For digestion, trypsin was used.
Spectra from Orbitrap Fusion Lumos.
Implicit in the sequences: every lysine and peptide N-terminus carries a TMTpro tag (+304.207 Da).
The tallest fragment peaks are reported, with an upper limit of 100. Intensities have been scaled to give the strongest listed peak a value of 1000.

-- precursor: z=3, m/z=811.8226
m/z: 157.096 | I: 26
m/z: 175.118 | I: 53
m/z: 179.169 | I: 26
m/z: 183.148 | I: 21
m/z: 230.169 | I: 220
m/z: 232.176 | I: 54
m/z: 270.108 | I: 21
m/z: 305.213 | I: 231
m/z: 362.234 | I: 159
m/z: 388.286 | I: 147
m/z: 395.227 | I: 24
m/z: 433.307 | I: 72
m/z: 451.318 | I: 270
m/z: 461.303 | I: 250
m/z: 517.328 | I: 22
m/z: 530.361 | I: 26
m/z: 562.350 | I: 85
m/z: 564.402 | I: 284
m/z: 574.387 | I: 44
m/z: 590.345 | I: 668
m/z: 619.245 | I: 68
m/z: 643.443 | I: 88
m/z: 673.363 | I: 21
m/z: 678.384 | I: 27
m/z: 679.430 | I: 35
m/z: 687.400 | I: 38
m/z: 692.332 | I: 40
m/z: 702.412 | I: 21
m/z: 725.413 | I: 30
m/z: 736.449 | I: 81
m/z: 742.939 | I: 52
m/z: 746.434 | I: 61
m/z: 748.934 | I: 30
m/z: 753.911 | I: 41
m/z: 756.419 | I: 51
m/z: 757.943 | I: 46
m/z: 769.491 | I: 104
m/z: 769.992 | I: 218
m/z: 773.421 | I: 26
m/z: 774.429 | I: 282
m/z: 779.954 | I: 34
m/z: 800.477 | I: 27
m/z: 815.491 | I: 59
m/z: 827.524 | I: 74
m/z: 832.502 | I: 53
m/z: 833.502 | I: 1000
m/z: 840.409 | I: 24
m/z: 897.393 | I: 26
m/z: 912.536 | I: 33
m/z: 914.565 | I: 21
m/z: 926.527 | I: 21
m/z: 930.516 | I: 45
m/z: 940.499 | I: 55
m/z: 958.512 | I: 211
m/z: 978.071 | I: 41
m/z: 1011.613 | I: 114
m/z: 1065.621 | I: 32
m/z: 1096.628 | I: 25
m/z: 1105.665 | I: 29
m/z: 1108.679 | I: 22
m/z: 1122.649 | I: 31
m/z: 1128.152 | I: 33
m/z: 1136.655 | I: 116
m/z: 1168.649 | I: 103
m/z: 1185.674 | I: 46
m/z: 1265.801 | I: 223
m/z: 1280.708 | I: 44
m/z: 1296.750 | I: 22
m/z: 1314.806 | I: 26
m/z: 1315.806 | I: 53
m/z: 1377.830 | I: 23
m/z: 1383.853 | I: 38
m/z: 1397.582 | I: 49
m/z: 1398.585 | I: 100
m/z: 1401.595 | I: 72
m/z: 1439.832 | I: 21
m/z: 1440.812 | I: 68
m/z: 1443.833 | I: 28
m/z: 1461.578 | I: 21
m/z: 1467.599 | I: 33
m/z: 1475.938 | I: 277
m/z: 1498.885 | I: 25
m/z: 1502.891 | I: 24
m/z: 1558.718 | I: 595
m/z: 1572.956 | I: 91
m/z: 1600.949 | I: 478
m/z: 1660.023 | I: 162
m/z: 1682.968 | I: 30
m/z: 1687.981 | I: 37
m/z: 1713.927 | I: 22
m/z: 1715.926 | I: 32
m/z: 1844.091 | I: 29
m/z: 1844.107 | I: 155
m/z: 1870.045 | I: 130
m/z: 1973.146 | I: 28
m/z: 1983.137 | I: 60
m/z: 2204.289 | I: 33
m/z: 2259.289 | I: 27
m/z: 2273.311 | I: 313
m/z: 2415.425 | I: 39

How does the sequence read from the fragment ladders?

Precursor at m/z 811.8226 and 3+, hence neutral mass 2432.446 Da.

Beginning at water plus a proton (19.018), read the y ions from the C-terminus:
y1 451.318: +432.300 = K(+304.21)
y2 564.402: +113.084 = L/I
y3 679.430: +115.028 = D
y4 736.449: +57.019 = G
y5 833.502: +97.053 = P
y6 1265.801: +432.299 = K(+304.21)
y8 1475.938: +210.137 = a gap that could be L/I + P
y10 1660.023: +184.085 = a gap that could be P + S
y12 1844.107: +184.084 = a gap that could be P + S
y13 1973.146: +129.039 = E
Step from the last y ion to MH+: 460.31 = a gap that could be R, or G + V, after taking off the terminal +304.21

b-ion series, N-terminus onward, starting at 1.007 (a proton):
b1 362.234: +361.227 = G with the terminal +304.21
b2 461.303: +99.069 = V
b3 590.345: +129.042 = E
b4 687.400: +97.055 = P
b5 774.429: +87.029 = S
b7 958.512: +184.083 = a gap that could be P + S
b9 1168.649: +210.137 = a gap that could be L/I + P
b10 1600.949: +432.300 = K(+304.21)
b 1870.045: +269.096 = an unread stretch
b 1983.137: +113.092 = L/I
The gap from the last b ion to the whole peptide (MH+, less water) is 432.31, which corresponds to K(+304.21)

That gives GVEPS<184.083><210.137>KPGDLK; these steps do not settle the rest. Leu and Ile weigh the same, so both are written L.

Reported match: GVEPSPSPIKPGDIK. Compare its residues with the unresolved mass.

PS weighs 184.085, for the gap of 184.083.
PI weighs 210.137, for the gap of 210.137.
Peptide mass: 2432.446 Da (calculated).

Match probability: 0.99
Fragment annotation:
270.108,internal PGD
305.213,cleaved tag
362.234,b1
395.227,internal PSPI
433.307,a2
451.318,y1
461.303,b2
530.361,internal KP
562.350,a3
564.402,y2
590.345,b3
643.443,internal PIK
679.430,y3
687.400,b4
702.412,internal KPGD
736.449,y4
746.434,a5
756.419,b5-H2O
774.429,b5
815.491,y5-H2O
827.524,internal PSPIK
833.502,y5
926.527,b13-H2O++
930.516,a7
940.499,b7-H2O
958.512,b7
978.071,y13-H2O++
1168.649,b9
1265.801,y6
1475.938,y8
1572.956,a10
1600.949,b10
1660.023,y10
1844.107,y12
1870.045,b13
1973.146,y13
1983.137,b14